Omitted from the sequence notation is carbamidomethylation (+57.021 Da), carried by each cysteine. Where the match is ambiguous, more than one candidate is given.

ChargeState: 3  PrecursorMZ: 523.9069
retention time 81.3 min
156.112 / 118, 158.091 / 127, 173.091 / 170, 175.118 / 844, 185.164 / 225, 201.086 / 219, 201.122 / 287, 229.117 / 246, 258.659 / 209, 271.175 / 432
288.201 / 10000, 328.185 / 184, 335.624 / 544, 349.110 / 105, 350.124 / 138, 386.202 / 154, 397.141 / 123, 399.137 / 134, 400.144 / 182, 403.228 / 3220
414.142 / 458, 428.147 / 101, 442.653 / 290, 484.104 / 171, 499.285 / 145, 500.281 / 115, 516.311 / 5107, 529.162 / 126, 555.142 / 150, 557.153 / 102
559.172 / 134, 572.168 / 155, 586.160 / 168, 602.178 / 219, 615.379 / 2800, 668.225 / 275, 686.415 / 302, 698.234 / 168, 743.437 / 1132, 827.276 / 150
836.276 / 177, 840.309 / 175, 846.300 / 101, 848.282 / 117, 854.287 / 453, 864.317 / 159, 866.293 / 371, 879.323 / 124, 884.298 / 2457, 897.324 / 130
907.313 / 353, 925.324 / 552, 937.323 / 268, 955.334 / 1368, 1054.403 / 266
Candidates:
1. AEISMLEGAVLDIR with an iron(III) ion in place of three protons (+52.911 Da) (unlocalised) - high
Protein match: Glutathione S-transferase class-mu 26 kDa isozyme (P08515)
Residues: 90-103
Protein's organism: Schistosoma japonicum
Peak identities: 175.118 is y1; 288.201 is y2; 403.228 is y3; 516.311 is y4; 258.659 is y4^2; 615.379 is y5; 686.415 is y6; 743.437 is y7; 201.086 is b2; 827.276 is b7; 884.298 is b8; 955.334 is b9; 1054.403 is b10; 158.091 is y1-NH3; 271.175 is y2-NH3; 386.202 is y3-NH3; 499.285 is y4-NH3; 866.293 is b8-H2O; 937.323 is b9-H2O; 173.091 is a2; 201.122 is int IS; 229.117 is int LD; 328.185 is int VLD; 484.104 is int MLE[Cation:Fe]G

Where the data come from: The sample is from Mus musculus. The study asks how the Rac-GEF Tiam1 controls neutrophil adhesion, migration and effector responses. Proteins binding nucleotide-free GST-Rac1-G15A were pulled down from fMLP-stimulated wild type and Tiam1 knockout mouse neutrophils and identified by mass spectrometry. Sample details: material: neutrophils; treatment: fMLP; bait GST-Rac1-G15A; extract: GST-Rac1-G15A pull-down, high-pH reversed-phase fractions. Proteins were proteolysed with trypsin. Mass spectrometer Orbitrap Fusion Lumos, fragmentation HCD.